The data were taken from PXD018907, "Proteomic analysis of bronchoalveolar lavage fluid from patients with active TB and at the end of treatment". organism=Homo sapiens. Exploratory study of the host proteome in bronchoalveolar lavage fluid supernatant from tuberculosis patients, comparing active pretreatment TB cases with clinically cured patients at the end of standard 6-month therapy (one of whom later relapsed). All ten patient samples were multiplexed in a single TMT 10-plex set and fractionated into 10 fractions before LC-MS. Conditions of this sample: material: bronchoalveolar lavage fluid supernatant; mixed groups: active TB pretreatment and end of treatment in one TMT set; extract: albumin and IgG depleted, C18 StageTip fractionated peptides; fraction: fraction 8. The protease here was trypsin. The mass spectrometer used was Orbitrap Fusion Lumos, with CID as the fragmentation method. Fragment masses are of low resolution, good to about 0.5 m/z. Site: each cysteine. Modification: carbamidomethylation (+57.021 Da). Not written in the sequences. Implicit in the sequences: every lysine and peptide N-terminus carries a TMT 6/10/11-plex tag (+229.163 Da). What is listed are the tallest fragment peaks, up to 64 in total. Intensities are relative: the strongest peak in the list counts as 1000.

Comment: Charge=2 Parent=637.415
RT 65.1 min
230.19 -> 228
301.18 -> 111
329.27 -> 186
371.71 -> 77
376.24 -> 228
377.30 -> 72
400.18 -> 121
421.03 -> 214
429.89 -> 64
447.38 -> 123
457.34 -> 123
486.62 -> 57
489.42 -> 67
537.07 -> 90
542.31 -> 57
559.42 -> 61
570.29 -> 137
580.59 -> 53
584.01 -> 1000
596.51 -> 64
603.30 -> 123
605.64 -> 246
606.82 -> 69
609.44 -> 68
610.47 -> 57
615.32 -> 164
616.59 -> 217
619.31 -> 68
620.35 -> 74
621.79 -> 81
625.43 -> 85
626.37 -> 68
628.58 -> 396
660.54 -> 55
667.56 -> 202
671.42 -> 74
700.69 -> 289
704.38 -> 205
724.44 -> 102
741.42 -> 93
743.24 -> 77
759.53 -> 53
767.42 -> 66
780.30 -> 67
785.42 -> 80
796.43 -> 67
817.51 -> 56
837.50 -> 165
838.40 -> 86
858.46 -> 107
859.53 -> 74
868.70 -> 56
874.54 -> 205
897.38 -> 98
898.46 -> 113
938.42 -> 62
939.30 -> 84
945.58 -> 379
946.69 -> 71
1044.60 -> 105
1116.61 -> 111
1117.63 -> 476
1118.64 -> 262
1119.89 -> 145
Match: VAGITNLK (99%)
Formula: C52[13C]8H106N12[15N]2O15; Share of listed intensity explained: 32%; Bonds covered: 7 of 7; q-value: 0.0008; Source protein: Lactotransferrin (LTF, P02788); Position in protein: 687-694; Species: Homo sapiens; Precursor neutral mass: 1272.815 Da; Peptide ends: one end was not made by the enzyme
Marked peaks:
230.19 -> 228 (?)
301.18 -> 111 (a1)
329.27 -> 186 (b1)
371.71 -> 77 (?)
376.24 -> 228 (y1)
377.30 -> 72 (y1 M+1)
400.18 -> 121 (b2)
421.03 -> 214 (?)
429.89 -> 64 (?)
447.38 -> 123 (?)
457.34 -> 123 (b3)
486.62 -> 57 (?)
489.42 -> 67 (y2)
537.07 -> 90 (?)
542.31 -> 57 (a4)
559.42 -> 61 (?)
570.29 -> 137 (b4)
580.59 -> 53 (?)
584.01 -> 1000 (?)
596.51 -> 64 (?)
603.30 -> 123 (y3)
605.64 -> 246 (?)
606.82 -> 69 (?)
609.44 -> 68 (?)
610.47 -> 57 (?)
615.32 -> 164 (?)
616.59 -> 217 (?)
619.31 -> 68 (?)
620.35 -> 74 (?)
621.79 -> 81 (?)
625.43 -> 85 (?)
626.37 -> 68 (?)
628.58 -> 396 (prec-H2O++)
660.54 -> 55 (?)
667.56 -> 202 (?)
671.42 -> 74 (b5)
700.69 -> 289 (?)
704.38 -> 205 (y4)
724.44 -> 102 (?)
741.42 -> 93 (?)
743.24 -> 77 (?)
759.53 -> 53 (?)
767.42 -> 66 (b6-H2O)
780.30 -> 67 (?)
785.42 -> 80 (b6)
796.43 -> 67 (?)
817.51 -> 56 (y5)
837.50 -> 165 (?)
838.40 -> 86 (?)
858.46 -> 107 (?)
859.53 -> 74 (?)
868.70 -> 56 (?)
874.54 -> 205 (y6)
897.38 -> 98 (?)
898.46 -> 113 (b7)
938.42 -> 62 (?)
939.30 -> 84 (?)
945.58 -> 379 (y7)
946.69 -> 71 (y7 M+1)
1044.60 -> 105 (?)
1116.61 -> 111 (?)
1117.63 -> 476 (?)
1118.64 -> 262 (?)
1119.89 -> 145 (?)